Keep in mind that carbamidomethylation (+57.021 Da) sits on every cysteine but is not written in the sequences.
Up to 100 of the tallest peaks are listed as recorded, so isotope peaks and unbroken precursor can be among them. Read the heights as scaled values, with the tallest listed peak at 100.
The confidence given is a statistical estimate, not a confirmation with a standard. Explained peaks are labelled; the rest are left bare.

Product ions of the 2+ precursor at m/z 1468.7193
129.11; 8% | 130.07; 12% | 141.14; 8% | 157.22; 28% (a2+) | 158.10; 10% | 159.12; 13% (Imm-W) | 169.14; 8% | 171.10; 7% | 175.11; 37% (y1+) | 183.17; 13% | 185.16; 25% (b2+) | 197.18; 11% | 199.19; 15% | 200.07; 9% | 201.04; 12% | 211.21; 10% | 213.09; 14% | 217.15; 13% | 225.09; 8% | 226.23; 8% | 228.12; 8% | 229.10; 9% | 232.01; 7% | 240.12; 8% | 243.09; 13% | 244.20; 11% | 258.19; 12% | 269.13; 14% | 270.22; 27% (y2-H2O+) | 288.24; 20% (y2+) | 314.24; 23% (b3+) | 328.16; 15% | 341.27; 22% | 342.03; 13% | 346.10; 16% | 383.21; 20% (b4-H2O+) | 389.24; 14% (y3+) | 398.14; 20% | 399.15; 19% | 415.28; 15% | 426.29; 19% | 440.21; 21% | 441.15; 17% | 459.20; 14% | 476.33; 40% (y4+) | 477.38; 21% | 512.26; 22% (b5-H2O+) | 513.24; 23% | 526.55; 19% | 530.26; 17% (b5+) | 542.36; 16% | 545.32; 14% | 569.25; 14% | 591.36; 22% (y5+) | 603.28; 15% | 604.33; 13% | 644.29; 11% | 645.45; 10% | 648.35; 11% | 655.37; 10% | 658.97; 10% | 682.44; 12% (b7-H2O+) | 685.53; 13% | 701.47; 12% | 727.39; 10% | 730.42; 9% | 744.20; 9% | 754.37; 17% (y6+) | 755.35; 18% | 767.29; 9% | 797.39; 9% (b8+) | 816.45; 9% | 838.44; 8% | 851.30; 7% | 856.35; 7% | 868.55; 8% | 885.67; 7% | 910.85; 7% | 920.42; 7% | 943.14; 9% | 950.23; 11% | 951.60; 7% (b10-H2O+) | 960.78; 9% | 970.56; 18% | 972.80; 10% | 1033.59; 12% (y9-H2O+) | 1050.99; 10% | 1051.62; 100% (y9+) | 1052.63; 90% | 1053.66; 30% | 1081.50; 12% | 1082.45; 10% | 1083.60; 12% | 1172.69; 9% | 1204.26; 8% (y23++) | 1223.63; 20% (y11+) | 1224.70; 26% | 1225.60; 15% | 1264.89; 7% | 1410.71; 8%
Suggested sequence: AIESELGPDGVGAFLAWGDPSLYDSTLR
Probability: 90%
Calculated mass: 2935.4240 Da
Precursor error: +0.0 ppm
Explained intensity: 32%
Bonds covered: 12 of 27
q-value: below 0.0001
Protein: Precorrin-6A synthase (Deacetylating) (cobF, A0R3P7)
Species: Mycolicibacterium smegmatis
Precursor neutral mass: 2935.424 Da
Stretches of unproven order: A1-I2, S4-E5, L6-P8, D9-W17, G18-D19, P20-L22

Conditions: The sample comes from Mycolicibacterium smegmatis. Sample details: material: whole cells; medium: Middlebrook 7H9; time: mid-exponential phase (OD600 0.8); genotype: wild type. Digestion protease: trypsin. The spectra were recorded on Orbitrap Fusion. MS2 resolution: low (0.5 m/z tolerance).